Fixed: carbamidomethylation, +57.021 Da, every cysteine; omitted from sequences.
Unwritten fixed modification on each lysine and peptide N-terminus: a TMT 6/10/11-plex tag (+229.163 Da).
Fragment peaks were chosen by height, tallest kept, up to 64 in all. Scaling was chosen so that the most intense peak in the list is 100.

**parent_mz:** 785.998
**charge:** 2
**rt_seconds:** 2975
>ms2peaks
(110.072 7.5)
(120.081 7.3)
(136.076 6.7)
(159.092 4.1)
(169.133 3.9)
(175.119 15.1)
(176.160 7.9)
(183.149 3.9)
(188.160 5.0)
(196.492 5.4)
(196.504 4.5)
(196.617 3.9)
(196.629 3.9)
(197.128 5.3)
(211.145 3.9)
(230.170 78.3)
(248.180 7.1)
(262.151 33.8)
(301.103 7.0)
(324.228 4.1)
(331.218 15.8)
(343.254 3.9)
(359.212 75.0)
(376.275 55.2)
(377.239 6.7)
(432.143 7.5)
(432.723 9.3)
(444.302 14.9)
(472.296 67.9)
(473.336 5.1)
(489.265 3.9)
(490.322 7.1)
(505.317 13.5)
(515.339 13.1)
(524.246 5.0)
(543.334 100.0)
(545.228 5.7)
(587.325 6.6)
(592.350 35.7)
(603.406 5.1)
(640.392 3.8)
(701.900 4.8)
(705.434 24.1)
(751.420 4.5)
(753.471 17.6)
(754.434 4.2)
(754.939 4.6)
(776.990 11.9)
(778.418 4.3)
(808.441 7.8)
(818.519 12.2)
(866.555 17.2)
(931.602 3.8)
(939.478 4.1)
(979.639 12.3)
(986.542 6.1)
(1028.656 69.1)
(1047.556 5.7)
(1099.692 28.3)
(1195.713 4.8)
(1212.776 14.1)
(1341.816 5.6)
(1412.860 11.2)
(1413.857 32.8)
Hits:
- EIAPLLLSEK [99%]
Matched intensity: 71%
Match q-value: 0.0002
Protein match: Aldo/keto reductase (DQK91_21760, A0A6P1ZE48)
Measured neutral mass: 1569.981 Da
Residues the ladder does not order: none
Annotated peaks: y1 at 376.275 | y2 at 505.317 | y3 at 592.350 | y4 at 705.434 | y5 at 818.519 | y6 at 931.602 | y7 at 1028.656 | y8 at 1099.692 | y9 at 1212.776 | b1 at 359.212 | b2 at 472.296 | b3 at 543.334 | b4 at 640.392 | b5 at 753.471 | b6 at 866.555 | b7 at 979.639 | b9 at 1195.713 | a1 at 331.218 | a2 at 444.302 | a3 at 515.339 | parent-H2O++ at 776.990 | int. PL-CO at 183.149 | int. PL at 211.145 | int. PLL at 324.228 | intact tag at 230.170

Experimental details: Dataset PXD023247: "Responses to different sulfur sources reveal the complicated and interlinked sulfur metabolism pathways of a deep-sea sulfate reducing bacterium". Origin (species): Oceanidesulfovibrio marinus. Conditions of this sample: run type: fraction series; strain: CS1; material: cells. Digestion: trypsin. Spectra were acquired by HCD fragmentation; the instrument was Q Exactive Plus.